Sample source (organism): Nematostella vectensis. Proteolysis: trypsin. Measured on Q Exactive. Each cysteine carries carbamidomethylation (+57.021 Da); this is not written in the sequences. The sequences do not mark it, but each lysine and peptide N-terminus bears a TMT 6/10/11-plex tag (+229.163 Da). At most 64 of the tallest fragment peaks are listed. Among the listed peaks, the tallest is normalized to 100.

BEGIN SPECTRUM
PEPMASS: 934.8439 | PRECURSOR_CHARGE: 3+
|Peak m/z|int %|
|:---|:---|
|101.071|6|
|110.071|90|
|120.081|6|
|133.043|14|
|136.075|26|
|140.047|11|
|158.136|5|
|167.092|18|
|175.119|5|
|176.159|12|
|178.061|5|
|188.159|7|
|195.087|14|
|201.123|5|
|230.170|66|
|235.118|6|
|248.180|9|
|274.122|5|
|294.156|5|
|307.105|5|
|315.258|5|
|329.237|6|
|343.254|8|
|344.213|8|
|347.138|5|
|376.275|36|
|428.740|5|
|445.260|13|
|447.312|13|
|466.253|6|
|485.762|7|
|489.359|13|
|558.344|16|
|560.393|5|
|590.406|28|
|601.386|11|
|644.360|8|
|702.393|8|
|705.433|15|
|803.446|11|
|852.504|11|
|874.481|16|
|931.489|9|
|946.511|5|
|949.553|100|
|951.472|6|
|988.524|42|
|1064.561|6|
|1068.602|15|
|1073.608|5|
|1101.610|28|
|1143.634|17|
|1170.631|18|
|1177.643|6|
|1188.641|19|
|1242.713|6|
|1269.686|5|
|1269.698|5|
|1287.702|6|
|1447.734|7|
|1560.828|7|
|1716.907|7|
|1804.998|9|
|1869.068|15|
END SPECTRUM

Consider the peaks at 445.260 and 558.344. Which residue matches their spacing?
The gap amounts to 113.084; the matching residue is leucine or isoleucine (L/I) at residue mass 113.084.

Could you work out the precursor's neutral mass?
Subtract 1.00728 from the m/z and multiply the result by 3: 2801.510 Da.

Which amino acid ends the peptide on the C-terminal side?
It is lysine (K).

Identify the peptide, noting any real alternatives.
NTISGTAGGISVCLVGHPFDTLK (confident)

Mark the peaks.
110.071 -> immonium H | 120.081 -> immonium F | 133.043 -> immonium C(cam) | 167.092 -> internal GH-28 | 195.087 -> internal GH | 201.123 -> internal IS | 230.170 -> intact tag | 235.118 -> internal HP | 274.122 -> internal CL | 294.156 -> internal VGH | 344.213 -> b1 | 347.138 -> internal SVC | 376.275 -> y1 | 445.260 -> b2 | 489.359 -> y2 | 558.344 -> b3 | 590.406 -> y3 | 702.393 -> b5 | 705.433 -> y4 | 803.446 -> b6 | 852.504 -> y5 | 874.481 -> b7 | 949.553 -> y6 | 988.524 -> b9 | 1068.602 -> y7-18 | 1073.608 -> a10 | 1101.610 -> b10 | 1143.634 -> y8 | 1170.631 -> b11-18 | 1188.641 -> b11 | 1242.713 -> y9 | 1269.698 -> b12-18 | 1287.702 -> b12 | 1447.734 -> b13 | 1560.828 -> b14 | 1716.907 -> b16

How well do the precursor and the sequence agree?
Theoretical m/z 934.8457; mass error -1.9 ppm.

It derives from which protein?
Mitochondrial carrier protein (NEMVEDRAFT_v1g210708, A7SDS4), residues 26 to 48.